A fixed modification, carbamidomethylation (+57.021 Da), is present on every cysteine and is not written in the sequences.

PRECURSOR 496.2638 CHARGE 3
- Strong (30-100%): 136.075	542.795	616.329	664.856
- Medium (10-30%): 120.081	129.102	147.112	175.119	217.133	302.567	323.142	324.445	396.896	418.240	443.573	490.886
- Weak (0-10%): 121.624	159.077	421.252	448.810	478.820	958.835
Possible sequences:
1) ASPFGGARPIDTAAR (confidence 0.90)
Modified residues: none
Chemical formula: C64H103N21O20
Theoretical neutral mass: 1485.7688 Da
Precursor mass error: +0.5 ppm
Explained intensity: 61%
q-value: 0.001
Protein match: RRM domain-containing protein (ASPBRDRAFT_59357, A0A1L9U5H6)
Protein positions: 339-353
Protein's organism: Aspergillus brasiliensis
Measured neutral mass: 1485.770 Da
Order taken from the database: A1-S2, G5-D11, T12-A14
Peak assignments: y1 = 175.119, y4 = 418.240, y11^2 = 542.795, y12^2 = 616.329, y13^2 = 664.856, y13^3 = 443.573, b2 = 159.077, Imm-F = 120.081

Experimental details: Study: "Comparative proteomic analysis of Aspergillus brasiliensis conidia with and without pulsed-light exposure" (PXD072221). Species sampled: Aspergillus brasiliensis CBS 101740. Experimental condition: strain: CBS 101740; material: conidia; treatment: untreated control; dose: 0 J/cm2. The proteins had been digested by trypsin. The experiment used Q Exactive HF as its mass spectrometer.